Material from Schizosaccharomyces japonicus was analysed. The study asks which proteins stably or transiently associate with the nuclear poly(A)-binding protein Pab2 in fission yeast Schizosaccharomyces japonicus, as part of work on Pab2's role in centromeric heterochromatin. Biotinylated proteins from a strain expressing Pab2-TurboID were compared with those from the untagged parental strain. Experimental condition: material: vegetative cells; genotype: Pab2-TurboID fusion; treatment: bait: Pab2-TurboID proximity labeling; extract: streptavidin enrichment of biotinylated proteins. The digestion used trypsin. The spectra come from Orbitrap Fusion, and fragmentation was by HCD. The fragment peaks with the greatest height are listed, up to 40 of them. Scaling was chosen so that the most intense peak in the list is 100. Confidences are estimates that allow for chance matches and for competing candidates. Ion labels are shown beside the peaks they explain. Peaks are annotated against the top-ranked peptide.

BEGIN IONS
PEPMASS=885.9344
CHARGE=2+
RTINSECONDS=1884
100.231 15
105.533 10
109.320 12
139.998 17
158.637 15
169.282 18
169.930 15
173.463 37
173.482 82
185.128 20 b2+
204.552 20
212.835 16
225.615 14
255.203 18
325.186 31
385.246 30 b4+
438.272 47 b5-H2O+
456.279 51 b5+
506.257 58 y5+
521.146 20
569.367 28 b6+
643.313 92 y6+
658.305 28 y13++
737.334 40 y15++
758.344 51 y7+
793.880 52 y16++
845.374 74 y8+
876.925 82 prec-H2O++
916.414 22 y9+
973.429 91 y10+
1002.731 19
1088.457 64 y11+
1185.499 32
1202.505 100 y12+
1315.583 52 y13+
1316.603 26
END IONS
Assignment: ALLSALNDGASN(+0.98)HSGSQK
Certainty: 98%
PTMs: deamidation on N12 | Monoisotopic mass: 1769.8544 Da | Error: -0.1 ppm | Share of listed intensity explained: 70% | Protein's organism: Schizosaccharomyces japonicus | Measured neutral mass: 1769.854 Da